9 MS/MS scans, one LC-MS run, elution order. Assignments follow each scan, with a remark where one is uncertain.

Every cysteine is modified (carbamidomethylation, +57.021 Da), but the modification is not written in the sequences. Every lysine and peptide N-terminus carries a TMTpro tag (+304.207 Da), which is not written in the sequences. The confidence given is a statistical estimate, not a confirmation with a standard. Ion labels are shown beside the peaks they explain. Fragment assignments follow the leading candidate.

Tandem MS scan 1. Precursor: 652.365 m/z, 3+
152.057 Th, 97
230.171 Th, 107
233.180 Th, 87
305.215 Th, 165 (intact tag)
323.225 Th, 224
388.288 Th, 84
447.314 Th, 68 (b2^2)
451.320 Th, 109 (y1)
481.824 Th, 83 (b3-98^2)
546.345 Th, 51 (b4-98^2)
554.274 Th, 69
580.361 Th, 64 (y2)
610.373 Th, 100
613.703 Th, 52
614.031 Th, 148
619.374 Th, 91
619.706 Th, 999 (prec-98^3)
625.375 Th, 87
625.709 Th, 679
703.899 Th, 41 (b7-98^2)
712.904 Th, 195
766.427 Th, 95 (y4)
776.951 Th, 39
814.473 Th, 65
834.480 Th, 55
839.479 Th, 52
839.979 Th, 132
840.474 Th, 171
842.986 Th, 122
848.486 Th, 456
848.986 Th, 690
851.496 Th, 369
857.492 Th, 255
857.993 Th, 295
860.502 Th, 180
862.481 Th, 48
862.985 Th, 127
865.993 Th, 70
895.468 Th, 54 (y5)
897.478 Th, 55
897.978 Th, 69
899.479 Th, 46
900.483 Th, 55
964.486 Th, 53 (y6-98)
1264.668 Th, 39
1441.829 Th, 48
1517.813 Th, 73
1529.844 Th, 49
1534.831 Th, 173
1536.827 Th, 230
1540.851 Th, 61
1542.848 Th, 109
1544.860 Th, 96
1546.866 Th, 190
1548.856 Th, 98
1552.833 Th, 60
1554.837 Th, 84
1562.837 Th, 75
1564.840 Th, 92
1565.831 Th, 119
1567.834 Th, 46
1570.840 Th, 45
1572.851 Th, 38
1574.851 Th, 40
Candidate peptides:
1. KRS(ph)EGEEK: very strong
Calculated mass: 1954.0706 Da
Protein's organism: Homo sapiens
Residues whose order the peaks leave open: K1-R2, G5-E6

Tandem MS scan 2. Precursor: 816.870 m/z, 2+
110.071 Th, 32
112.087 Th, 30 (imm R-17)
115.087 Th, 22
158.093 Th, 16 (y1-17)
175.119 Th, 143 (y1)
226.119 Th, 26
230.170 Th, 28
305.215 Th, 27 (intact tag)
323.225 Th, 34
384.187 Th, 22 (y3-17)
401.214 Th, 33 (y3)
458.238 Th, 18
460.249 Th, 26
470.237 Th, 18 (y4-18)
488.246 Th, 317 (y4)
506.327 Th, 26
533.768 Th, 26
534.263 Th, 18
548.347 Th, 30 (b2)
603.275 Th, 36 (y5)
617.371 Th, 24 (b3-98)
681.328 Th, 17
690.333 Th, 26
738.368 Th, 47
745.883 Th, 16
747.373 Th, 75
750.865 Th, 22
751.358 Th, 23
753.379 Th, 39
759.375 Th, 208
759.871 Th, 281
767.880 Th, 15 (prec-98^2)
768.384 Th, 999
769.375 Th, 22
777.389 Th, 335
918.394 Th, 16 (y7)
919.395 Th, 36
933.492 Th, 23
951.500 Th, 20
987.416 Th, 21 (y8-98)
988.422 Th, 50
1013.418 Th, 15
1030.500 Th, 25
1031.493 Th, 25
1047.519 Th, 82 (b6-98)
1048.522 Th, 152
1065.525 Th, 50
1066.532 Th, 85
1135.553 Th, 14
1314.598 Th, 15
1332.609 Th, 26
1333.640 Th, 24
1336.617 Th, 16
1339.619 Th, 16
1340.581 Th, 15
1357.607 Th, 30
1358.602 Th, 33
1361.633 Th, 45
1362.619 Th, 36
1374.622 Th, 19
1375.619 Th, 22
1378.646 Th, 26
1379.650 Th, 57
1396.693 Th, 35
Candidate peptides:
1. SRS(ph)WEDSPER: very strong
Calculated mass: 1631.7266 Da
Protein's organism: Homo sapiens
Residues whose order the peaks leave open: S1-R2, W4-E5, P8-E9

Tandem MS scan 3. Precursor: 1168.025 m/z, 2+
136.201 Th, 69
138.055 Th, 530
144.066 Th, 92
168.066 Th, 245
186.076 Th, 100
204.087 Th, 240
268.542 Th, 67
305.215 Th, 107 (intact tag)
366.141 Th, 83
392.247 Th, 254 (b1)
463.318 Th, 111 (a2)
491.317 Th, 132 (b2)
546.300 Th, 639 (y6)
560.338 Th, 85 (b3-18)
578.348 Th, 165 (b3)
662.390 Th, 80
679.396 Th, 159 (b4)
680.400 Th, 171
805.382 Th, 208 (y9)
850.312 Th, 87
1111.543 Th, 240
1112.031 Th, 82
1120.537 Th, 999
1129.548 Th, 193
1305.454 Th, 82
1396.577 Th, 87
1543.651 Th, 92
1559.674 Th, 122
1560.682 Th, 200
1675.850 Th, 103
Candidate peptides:
1. SVSTPS(ph)EAGSQDSGDGAVGSR: weak
2. SVSTPSEAGS(ph)QDSGDGAVGSR: very weak
The peaks do not settle the modification site.
Protein's organism: Homo sapiens

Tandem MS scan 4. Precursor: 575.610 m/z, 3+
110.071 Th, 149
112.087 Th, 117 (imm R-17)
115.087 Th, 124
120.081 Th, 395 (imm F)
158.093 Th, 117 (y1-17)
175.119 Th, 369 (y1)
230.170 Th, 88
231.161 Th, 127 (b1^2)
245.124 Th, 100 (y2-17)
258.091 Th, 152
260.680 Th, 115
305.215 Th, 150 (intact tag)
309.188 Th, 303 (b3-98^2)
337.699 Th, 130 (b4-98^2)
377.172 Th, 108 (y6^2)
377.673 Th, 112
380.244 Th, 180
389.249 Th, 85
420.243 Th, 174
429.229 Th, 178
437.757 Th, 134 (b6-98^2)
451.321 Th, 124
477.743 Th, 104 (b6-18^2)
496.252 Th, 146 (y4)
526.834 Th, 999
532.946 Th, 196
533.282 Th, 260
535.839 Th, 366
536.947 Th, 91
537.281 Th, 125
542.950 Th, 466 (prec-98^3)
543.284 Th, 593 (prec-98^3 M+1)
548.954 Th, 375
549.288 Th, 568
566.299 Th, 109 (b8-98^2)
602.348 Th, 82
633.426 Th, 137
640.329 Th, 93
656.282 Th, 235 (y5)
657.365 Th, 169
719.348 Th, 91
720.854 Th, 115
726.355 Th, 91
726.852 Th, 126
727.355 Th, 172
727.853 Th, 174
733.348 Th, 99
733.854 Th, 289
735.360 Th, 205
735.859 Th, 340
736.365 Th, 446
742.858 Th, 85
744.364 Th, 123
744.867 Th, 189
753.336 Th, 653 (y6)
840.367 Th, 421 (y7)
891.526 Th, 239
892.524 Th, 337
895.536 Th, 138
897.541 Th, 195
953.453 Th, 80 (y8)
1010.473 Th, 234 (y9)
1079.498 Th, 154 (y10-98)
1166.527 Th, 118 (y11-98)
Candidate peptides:
1. RSS(ph)GISPCFSSR: moderate
2. RS(ph)SGISPCFSSR: very weak
The peaks do not settle the modification site.
Protein's organism: Homo sapiens

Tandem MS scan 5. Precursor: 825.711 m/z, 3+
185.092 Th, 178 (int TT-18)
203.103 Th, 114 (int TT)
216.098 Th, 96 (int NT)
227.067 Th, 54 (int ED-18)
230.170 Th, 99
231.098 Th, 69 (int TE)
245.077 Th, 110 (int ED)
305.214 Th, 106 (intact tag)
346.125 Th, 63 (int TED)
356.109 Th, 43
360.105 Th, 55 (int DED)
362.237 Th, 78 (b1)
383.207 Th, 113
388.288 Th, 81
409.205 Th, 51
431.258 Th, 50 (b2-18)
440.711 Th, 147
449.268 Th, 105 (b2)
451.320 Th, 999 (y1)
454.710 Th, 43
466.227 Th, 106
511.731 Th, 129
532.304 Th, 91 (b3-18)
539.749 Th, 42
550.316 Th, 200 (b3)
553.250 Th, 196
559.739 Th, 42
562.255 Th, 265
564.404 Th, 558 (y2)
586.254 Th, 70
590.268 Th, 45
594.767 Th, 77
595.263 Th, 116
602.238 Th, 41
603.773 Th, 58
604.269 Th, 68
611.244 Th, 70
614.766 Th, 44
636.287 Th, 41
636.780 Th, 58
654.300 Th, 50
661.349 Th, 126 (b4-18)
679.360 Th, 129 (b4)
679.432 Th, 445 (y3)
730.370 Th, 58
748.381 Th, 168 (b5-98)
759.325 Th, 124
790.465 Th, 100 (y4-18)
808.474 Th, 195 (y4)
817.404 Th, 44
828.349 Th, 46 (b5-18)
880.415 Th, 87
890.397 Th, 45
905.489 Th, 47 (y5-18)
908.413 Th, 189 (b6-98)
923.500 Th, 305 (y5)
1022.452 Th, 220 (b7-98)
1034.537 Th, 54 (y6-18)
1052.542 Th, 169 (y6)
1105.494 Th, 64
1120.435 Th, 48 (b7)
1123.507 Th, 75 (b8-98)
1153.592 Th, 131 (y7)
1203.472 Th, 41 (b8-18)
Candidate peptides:
1. GSTES(ph)CNTTTEDEDLK: strong
2. GST(ph)ESCNTTTEDEDLK: very weak
The peaks do not settle the modification site.
Calculated mass: 2474.1017 Da
Protein's organism: Homo sapiens
Residues whose order the peaks leave open: S5-N7

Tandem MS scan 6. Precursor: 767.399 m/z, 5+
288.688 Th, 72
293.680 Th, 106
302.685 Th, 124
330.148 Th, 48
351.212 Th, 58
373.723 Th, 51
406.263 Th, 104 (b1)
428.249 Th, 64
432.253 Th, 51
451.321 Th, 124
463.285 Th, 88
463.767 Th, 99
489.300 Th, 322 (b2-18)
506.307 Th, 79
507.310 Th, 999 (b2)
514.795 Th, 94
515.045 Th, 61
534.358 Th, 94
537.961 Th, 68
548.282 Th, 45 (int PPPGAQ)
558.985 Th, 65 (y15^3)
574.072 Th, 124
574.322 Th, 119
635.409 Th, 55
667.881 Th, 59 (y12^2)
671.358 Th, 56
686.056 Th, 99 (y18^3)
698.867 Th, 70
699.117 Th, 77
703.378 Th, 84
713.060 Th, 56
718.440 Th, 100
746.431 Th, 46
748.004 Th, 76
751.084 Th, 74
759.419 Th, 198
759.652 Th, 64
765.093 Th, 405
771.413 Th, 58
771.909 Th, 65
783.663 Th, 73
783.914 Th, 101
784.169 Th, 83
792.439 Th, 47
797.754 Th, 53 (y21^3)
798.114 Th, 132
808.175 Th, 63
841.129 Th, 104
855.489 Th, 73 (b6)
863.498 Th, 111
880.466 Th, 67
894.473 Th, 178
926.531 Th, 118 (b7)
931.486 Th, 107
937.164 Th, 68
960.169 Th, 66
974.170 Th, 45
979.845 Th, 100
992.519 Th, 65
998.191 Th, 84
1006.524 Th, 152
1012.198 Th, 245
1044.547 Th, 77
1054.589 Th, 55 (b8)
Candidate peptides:
1. TTPPPGAQCEVPAS(ph)PQRPSRPGALPEQTRPLR: moderate
2. TTPPPGAQCEVPASPQRPS(ph)RPGALPEQTRPLR: very weak
The peaks do not settle the modification site.
Protein's organism: Homo sapiens

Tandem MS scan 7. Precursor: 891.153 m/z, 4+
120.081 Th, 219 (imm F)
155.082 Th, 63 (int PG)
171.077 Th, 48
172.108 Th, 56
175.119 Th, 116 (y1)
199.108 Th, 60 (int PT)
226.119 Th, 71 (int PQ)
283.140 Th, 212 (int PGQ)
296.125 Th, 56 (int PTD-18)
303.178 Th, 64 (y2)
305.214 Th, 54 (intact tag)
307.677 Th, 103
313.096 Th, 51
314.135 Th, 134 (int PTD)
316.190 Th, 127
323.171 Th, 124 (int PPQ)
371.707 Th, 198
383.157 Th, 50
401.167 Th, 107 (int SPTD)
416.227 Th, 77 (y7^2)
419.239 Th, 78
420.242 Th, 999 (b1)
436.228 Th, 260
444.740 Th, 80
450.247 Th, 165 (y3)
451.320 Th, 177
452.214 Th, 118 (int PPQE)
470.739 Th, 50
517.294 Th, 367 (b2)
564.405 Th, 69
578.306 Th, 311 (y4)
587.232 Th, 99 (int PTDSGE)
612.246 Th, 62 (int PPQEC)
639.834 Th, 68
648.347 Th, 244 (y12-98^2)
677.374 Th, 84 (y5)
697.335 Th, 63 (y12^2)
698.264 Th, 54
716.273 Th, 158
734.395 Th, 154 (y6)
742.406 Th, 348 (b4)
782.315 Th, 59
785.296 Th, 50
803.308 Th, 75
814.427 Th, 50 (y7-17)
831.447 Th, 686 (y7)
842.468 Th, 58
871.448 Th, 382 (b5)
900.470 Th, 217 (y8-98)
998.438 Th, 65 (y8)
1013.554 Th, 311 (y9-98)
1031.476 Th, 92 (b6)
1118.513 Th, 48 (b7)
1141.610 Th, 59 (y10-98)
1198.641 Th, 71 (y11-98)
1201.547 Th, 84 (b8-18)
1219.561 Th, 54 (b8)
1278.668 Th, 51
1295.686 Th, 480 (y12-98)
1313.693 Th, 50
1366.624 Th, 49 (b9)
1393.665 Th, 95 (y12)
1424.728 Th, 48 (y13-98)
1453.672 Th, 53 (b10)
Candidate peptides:
1. DPPQECSTFSPTDSGEEPGQLS(ph)PGVQFQR: very strong
Calculated mass: 3560.5728 Da
Protein's organism: Homo sapiens
Residues whose order the peaks leave open: P3-Q4, P11-E17, P18-L21

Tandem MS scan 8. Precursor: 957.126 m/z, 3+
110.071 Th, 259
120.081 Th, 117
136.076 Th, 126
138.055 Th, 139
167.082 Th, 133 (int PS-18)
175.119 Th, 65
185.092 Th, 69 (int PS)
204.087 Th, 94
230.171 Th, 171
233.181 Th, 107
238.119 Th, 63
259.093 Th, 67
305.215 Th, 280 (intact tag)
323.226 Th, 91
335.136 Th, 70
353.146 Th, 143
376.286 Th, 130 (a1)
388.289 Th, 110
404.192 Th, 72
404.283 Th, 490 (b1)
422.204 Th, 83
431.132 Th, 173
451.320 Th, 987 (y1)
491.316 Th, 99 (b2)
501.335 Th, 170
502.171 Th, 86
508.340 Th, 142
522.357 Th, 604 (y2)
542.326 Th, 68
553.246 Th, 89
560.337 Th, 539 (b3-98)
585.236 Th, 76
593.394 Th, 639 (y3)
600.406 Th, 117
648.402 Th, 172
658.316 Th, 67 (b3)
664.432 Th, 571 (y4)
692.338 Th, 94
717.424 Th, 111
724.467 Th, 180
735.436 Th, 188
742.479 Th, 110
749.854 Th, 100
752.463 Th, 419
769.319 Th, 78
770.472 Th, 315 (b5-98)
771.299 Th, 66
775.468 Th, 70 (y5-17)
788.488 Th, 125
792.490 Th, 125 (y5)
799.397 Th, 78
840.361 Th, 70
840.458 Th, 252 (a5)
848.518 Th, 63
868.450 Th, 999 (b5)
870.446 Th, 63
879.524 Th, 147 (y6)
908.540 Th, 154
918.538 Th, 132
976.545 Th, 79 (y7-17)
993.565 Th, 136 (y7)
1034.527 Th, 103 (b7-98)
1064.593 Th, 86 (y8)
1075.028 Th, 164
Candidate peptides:
1. VSS(ph)PLPS(ph)PSAMTDAANSQAAAK: strong
2. VSS(ph)PLPSPS(ph)AMTDAANSQAAAK: very weak
The peaks do not settle the modification site.
Calculated mass: 2868.3627 Da
Protein's organism: Homo sapiens
Residues whose order the peaks leave open: P4-L5, P6-A14

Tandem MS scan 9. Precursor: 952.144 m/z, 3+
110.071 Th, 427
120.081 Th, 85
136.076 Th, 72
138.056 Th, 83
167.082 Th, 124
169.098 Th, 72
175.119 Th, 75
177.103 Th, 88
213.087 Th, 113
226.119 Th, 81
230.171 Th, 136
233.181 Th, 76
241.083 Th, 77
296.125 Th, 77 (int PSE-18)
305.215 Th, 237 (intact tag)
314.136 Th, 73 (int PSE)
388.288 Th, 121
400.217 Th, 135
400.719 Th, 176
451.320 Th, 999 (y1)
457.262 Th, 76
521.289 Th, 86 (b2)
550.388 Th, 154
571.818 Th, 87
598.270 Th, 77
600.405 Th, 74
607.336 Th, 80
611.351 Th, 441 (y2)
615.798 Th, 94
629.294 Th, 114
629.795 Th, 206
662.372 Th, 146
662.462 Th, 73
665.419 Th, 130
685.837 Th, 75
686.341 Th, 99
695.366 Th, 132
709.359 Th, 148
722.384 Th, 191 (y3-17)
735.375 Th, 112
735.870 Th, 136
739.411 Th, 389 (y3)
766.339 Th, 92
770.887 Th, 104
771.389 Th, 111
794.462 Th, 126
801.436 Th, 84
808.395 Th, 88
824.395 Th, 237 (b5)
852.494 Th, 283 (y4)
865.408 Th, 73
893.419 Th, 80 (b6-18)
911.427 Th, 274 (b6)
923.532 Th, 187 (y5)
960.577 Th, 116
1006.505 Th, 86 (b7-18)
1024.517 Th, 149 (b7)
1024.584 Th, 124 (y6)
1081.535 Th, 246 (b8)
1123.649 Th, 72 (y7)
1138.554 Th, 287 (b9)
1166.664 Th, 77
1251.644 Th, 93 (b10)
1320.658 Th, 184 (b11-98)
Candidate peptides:
1. SESTDSLGGLS(ph)PSEVTAIQCK: strong
2. SESTDSLGGLSPS(ph)EVTAIQCK: very weak
The peaks do not settle the modification site.
Calculated mass: 2853.3964 Da
Protein's organism: Homo sapiens
Residues whose order the peaks leave open: S1-E2, S3-D5, S11-E14

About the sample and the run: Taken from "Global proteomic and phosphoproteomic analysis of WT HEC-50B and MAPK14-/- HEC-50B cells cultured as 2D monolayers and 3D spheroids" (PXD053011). The sample analysed here came from Homo sapiens. Conditions of this sample: strain: HEC-50B; material: cells; time: 12 days culture; extract: phosphopeptides (Fe-NTA enrichment); mixed conditions: wild type and MAPK14 knockout, 2D monolayer and 3D spheroid; fraction: 3. The proteins were cleaved with trypsin. Fragmentation: HCD; instrument: Orbitrap Exploris 480.